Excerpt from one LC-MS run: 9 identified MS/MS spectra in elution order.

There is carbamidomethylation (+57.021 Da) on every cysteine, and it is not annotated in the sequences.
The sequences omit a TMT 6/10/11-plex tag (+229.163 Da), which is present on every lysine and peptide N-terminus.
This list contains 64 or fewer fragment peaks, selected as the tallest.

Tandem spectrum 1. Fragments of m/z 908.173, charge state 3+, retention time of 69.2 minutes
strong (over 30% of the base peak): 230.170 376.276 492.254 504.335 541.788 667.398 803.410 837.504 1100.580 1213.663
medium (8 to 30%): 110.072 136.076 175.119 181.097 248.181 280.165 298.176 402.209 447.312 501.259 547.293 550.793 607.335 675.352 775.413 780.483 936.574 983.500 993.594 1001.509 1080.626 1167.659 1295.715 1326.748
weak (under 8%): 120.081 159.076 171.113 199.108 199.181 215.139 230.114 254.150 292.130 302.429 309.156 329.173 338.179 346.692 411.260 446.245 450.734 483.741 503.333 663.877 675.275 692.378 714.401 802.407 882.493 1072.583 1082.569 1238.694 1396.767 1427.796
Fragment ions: 376.276 is y1 +K, 447.312 is y2 +A, 504.335 is y3 +G, 667.398 is y4 +Y, 780.483 is y5 +L, 837.504 is y6 +G, 936.574 is y7 +V, 993.594 is y8 +G, 1080.626 is y9 +S, 1167.659 is y10 +S, 1238.694 is y11 +A, 1295.715 is y12 +G, 1396.767 is y13 +T, 446.245 is b2 +SE, 547.293 is b3 +T, 675.352 is b4 +Q, 803.410 is b5 +Q, 1001.509 is b7 +PT, 1100.580 is b8 +V, 1213.663 is b9 +I, 1326.748 is b10 +I, 1427.796 is b11 +T, 983.500 is b7-H2O, 1082.569 is b8-H2O, 775.413 is a5, 1072.583 is a8, 159.076 is internal TG, 171.113 is internal GL, 181.097 is internal PT-H2O, 199.108 is internal PT, 215.139 is internal IT, 230.114 is internal TQ, 280.165 is internal PTV-H2O, 292.130 is internal YGA, 298.176 is internal PTV, 411.260 is internal PTVI, 136.076 is Y immonium, 230.170 is tag ion
Putative peptide: SETQQPTVIITGASSGVGLYGAK
Confidence: very strong, 99%
Modified residues: only the fixed ones | Cleavages seen: 20 of 22 | Residues the ladder does not order: S1-E2, P6-T7

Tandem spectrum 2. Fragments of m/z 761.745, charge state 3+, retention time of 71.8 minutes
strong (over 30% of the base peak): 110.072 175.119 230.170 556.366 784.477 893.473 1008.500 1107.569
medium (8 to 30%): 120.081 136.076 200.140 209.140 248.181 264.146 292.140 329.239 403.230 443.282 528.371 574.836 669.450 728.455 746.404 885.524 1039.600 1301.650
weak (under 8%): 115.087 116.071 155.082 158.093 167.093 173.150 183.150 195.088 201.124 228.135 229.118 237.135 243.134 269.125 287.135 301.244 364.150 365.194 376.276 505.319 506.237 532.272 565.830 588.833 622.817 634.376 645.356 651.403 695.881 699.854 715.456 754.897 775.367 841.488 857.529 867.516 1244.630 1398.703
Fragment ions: 175.119 is y1 +R, 403.230 is y3 +VE, 532.272 is y4 +E, 645.356 is y5 +I, 746.404 is y6 +T, 893.473 is y7 +F, 1008.500 is y8 +D, 1107.569 is y9 +V, 1244.630 is y10 +H, 622.817 is y10++, 1301.650 is y11 +G, 1398.703 is y12 +P, 699.854 is y12++, 329.239 is b1 +V, 443.282 is b2 +N, 556.366 is b3 +I, 669.450 is b4 +I, 784.477 is b5 +D, 885.524 is b6 +T, 1039.600 is b8 +PG, 588.833 is b9++ +H, 695.881 is b11++ +VD, 158.093 is y1-NH3, 287.135 is y2-NH3, 365.194 is y6-NH3++, 867.516 is b6-H2O, 301.244 is a1, 528.371 is a3, 857.529 is a6, 155.082 is internal PG, 167.093 is internal GH-CO, 195.088 is internal GH, 200.140 is internal NI-CO, 201.124 is internal ID-CO, 209.140 is internal HV-CO, 228.135 is internal NI, 229.118 is internal ID, 237.135 is internal HV, 243.134 is internal IE, 292.140 is internal PGH, 364.150 is internal DFT, 506.237 is internal PGHVD, 110.072 is H immonium, 120.081 is F immonium, 230.170 is tag ion
Putative peptide: VNIIDTPGHVDFTIEVER
Confidence: very strong, 99%
Modified residues: only the fixed ones | Cleavages seen: 16 of 17 | Residues the ladder does not order: V16-E17

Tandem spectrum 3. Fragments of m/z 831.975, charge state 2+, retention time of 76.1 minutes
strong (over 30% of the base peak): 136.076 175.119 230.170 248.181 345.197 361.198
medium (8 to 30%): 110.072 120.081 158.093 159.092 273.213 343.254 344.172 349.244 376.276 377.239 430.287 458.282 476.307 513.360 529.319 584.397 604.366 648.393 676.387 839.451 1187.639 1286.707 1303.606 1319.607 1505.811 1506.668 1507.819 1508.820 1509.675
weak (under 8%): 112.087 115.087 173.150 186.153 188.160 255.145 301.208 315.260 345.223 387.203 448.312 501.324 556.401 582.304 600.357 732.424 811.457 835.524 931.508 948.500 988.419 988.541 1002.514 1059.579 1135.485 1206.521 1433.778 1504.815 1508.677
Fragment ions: 175.119 is y1 +R, 345.223 is y3 +LG, 988.541 is y10, 1059.579 is y11 +A, 1187.639 is y12 +Q, 1286.707 is y13 +V, 377.239 is b1 +F, 476.307 is b2 +V, 604.366 is b3 +Q, 732.424 is b5 +AG, 948.500 is b7 +SE, 158.093 is y1-NH3, 349.244 is a1, 448.312 is a2, 112.087 is R-NH3 immonium, 120.081 is F immonium, 230.170 is tag ion
Putative peptide: FVQAGSEVSALLGR
Confidence: very strong, 99%
Modified residues: only the fixed ones | Cleavages seen: 8 of 13 | Residues the ladder does not order: S6-E7, V8-L11, L12-G13

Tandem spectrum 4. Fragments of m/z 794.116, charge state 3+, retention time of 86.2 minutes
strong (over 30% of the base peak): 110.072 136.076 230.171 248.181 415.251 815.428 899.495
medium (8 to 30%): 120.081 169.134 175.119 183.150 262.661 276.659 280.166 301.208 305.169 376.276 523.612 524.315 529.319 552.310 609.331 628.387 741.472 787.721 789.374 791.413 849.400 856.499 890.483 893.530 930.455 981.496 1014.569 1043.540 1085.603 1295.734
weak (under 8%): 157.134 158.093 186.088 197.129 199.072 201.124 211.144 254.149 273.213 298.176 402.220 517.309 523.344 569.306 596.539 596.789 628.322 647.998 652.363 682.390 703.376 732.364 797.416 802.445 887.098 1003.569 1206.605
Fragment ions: 175.119 is y1 +R, 517.309 is y5, 703.376 is y7 +GE, 802.445 is y8 +V, 899.495 is y9 +P, 529.319 is b3 +GLE, 628.387 is b4 +V, 741.472 is b5 +I, 856.499 is b6 +D, 1014.569 is b8 +TG, 1085.603 is b9 +A, 1295.734 is b11 +PI, 158.093 is y1-NH3, 254.149 is internal PVG, 280.166 is internal PIS-H2O, 298.176 is internal PIS, 230.171 is tag ion
Putative peptide: GLEVIDTGAPISVPVGEATLGR
Confidence: very strong, 99%
Modified residues: only the fixed ones | Cleavages seen: 12 of 21 | Residues the ladder does not order: G1-E3, T7-G8, P10-I11, S12-V13, G16-E17, A18-G21

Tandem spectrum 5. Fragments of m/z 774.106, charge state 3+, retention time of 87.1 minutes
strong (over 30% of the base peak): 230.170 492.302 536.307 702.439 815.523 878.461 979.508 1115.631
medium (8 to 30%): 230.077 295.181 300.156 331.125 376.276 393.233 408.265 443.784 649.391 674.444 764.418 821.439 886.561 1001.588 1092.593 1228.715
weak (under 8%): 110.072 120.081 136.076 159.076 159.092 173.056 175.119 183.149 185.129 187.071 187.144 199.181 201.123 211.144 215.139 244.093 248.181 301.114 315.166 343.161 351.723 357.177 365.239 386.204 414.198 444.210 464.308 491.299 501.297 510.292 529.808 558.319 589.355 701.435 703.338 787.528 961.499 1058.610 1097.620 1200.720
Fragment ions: 376.276 is y1 +K, 536.307 is y2 +C, 649.391 is y3 +I, 764.418 is y4 +D, 821.439 is y5 +G, 878.461 is y6 +G, 979.508 is y7 +T, 1092.593 is y8 +I, 393.233 is b1 +Y, 492.302 is b2 +V, 589.355 is b3 +P, 702.439 is b4 +I, 815.523 is b5 +I, 886.561 is b6 +A, 1001.588 is b7 +D, 1058.610 is b8 +G, 1115.631 is b9 +G, 1228.715 is b10 +L, 961.499 is y7-H2O, 1097.620 is b9-H2O, 365.239 is a1, 464.308 is a2, 674.444 is a4, 787.528 is a5, 1200.720 is a10, 159.076 is internal TG, 173.056 is internal DG, 183.149 is internal PI-CO, 185.129 is internal IA, 187.071 is internal AD, 187.144 is internal IT-CO, 211.144 is internal PI, 215.139 is internal IT, 230.077 is internal DGG, 244.093 is internal ADG, 300.156 is internal IAD, 301.114 is internal ADGG, 331.125 is internal TGGD, 343.161 is internal DGGL, 357.177 is internal IADG, 510.292 is internal PIIAD, 136.076 is Y immonium, 230.170 is tag ion
Putative peptide: YVPIIADGGLITGGDICK
Confidence: very strong, 99%
Modified residues: only the fixed ones | Cleavages seen: 17 of 17 | Residues the ladder does not order: none

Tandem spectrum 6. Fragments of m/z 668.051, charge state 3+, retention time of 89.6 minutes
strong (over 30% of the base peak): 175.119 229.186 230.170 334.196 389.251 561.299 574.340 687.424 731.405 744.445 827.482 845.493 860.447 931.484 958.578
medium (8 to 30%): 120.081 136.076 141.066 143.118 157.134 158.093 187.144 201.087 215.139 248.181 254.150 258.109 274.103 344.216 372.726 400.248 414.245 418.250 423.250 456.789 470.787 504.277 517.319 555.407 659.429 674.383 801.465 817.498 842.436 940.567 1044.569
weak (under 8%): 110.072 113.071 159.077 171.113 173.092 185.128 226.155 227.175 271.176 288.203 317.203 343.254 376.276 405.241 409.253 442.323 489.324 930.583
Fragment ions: 175.119 is y1 +R, 288.203 is y2 +I, 389.251 is y3 +T, 504.277 is y4 +D, 561.299 is y5 +G, 674.383 is y6 +I, 731.405 is y7 +G, 860.447 is y8 +E, 931.484 is y9 +A, 1044.569 is y10 +L, 317.203 is b1 +S, 418.250 is b2 +T, 517.319 is b3 +V, 574.340 is b4 +G, 687.424 is b5 +I, 744.445 is b6 +G, 845.493 is b7 +T, 958.578 is b8 +L, 158.093 is y1-NH3, 271.176 is y2-NH3, 842.436 is y8-H2O, 827.482 is b7-H2O, 940.567 is b8-H2O, 489.324 is a3, 659.429 is a5, 817.498 is a7, 930.583 is a8, 141.066 is internal GT-H2O, 143.118 is internal GI-CO, 157.134 is internal LA-CO, 159.077 is internal GT, 171.113 is internal GI, 173.092 is internal AE-CO, 185.128 is internal LA, 187.144 is internal TL-CO, 201.087 is internal AE, 215.139 is internal TL, 227.175 is internal LL, 258.109 is internal AEG, 274.103 is internal GDT, 230.170 is tag ion
Putative peptide: STVGIGTLLAEGIGDTIR
Confidence: very strong, 99%
Modified residues: only the fixed ones | Cleavages seen: 17 of 17 | Residues the ladder does not order: none

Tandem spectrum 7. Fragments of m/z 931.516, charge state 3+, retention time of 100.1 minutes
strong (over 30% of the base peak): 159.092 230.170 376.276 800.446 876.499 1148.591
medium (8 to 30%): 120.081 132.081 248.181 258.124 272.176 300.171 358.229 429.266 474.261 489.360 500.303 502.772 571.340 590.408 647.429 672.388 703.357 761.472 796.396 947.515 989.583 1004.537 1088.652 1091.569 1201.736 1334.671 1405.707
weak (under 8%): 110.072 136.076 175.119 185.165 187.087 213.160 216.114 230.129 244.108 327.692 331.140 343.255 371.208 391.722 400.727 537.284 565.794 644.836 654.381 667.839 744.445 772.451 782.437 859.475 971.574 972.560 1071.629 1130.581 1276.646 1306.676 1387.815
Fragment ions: 376.276 is y1 +K, 489.360 is y2 +L, 590.408 is y3 +T, 647.429 is y4 +G, 761.472 is y5 +N, 876.499 is y6 +D, 989.583 is y7 +L, 1088.652 is y8 +V, 1201.736 is y9 +L, 1387.815 is y10 +W, 358.229 is b1 +Q, 429.266 is b2 +A, 500.303 is b3 +A, 571.340 is b4 +A, 672.388 is b5 +T, 800.446 is b6 +Q, 947.515 is b7 +F, 1004.537 is b8 +G, 1091.569 is b9 +S, 1148.591 is b10 +G, 1334.671 is b11 +W, 1405.707 is b12 +A, 744.445 is y5-NH3, 859.475 is y6-NH3, 971.574 is y7-H2O, 972.560 is y7-NH3, 1071.629 is y8-NH3, 654.381 is b5-H2O, 782.437 is b6-H2O, 1130.581 is b10-H2O, 772.451 is a6, 1306.676 is a11, 185.165 is internal LV-CO, 213.160 is internal LV, 216.114 is internal GW-CO, 230.129 is internal WA-CO, 244.108 is internal GW, 258.124 is internal WA, 272.176 is internal WL-CO, 300.171 is internal WL, 331.140 is internal SGW, 371.208 is internal AWL, 120.081 is F immonium, 159.092 is W immonium, 230.170 is tag ion
Putative peptide: QAAATQFGSGWAWLVLDNGTLK
Confidence: very strong, 99%
Modified residues: only the fixed ones | Cleavages seen: 21 of 21 | Residues the ladder does not order: none

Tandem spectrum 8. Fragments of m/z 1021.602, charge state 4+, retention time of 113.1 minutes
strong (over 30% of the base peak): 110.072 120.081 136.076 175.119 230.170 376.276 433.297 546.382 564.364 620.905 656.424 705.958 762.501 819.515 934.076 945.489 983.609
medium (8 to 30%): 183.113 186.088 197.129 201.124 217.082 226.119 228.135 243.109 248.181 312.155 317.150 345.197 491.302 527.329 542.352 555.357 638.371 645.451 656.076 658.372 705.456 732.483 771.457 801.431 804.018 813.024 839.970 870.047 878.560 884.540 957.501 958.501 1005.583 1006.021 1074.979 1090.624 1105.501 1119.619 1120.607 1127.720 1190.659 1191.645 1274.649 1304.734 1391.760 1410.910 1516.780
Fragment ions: 376.276 is y1 +K, 433.297 is y2 +G, 546.382 is y3 +L, 645.451 is y4 +V, 732.483 is y5 +S, 819.515 is y6 +S, 1119.619 is y9 +DAN, 1190.659 is y10 +A, 1127.720 is b6, 564.364 is b6++, 620.905 is b7++ +I, 656.424 is b8++ +A, 1410.910 is b9 +V, 705.958 is b9++, 762.501 is b10++ +L, 813.024 is b11++ +T, 870.047 is b13++ +GG, 934.076 is b14++ +Q, 983.609 is b15++ +V, 555.357 is b6-H2O++, 804.018 is b11-H2O++, 183.113 is internal IS-H2O, 186.088 is internal GQ, 201.124 is internal IS, 217.082 is internal SE, 228.135 is internal QV, 243.109 is internal GGQ, 230.170 is tag ion
Putative peptide: KAILQDIAVLTGGQVISEEVGLSLADANSSVLGK
Confidence: very strong, 99%
Modified residues: only the fixed ones | Cleavages seen: 17 of 33 | Residues the ladder does not order: K1-D6, I16-L24, D26-N28

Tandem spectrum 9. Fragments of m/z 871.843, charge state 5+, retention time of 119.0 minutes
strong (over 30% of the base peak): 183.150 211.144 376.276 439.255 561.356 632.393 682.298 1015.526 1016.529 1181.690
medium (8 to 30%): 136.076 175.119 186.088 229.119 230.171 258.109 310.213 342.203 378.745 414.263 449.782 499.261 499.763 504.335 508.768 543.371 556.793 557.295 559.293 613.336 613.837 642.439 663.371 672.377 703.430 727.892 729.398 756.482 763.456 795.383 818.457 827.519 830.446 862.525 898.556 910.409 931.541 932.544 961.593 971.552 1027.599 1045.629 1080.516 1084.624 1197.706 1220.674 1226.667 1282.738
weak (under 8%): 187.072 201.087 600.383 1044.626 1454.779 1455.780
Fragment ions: 175.119 is y1 +R, 682.298 is y5, 795.383 is y6 +L, 910.409 is y7 +D, 1080.516 is y9 +GI, 543.371 is b3 +VTL, 642.439 is b4 +V, 756.482 is b5 +N, 827.519 is b6 +A, 898.556 is b7 +A, 1027.599 is b8 +E, 1084.624 is b9 +G, 1197.706 is b10 +L, 258.109 is internal AEG, 342.203 is internal ILD, 439.255 is internal IDLP, 136.076 is Y immonium, 230.171 is tag ion
Putative peptide: VTLVNAAEGLNTTIDVADDTYILDAAEEQGIDLPYSCR
Confidence: strong, 90%
Modified residues: only the fixed ones | Cleavages seen: 13 of 37 | Residues the ladder does not order: V1-L3, N11-Q29, G30-I31, P34-C37
Likely interfering peptide: LVTYGVVSGDITPIEEIGIVGVR/3 at m/z 872.51, with 600.383 is y6, 763.456 is b5, 862.525 is b6, 961.593 is b7, 971.552 is y9, 1181.690 is y11, 1220.674 is b10, 1282.738 is y12

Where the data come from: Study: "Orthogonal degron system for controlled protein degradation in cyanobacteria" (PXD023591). Sample origin: Synechococcus elongatus PCC 7942 = FACHB-805. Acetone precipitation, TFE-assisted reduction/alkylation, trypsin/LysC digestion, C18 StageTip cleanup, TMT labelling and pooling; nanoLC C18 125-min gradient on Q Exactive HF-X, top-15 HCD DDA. Conditions of this sample: strain: PCC 7942; method: TMT labelling, nanoLC-MS/MS Q Exactive HF-X, HCD DDA; mixed conditions: uninduced, 2 h induced, 4 h induced degron system (3 replicates each). Proteins were proteolysed with trypsin.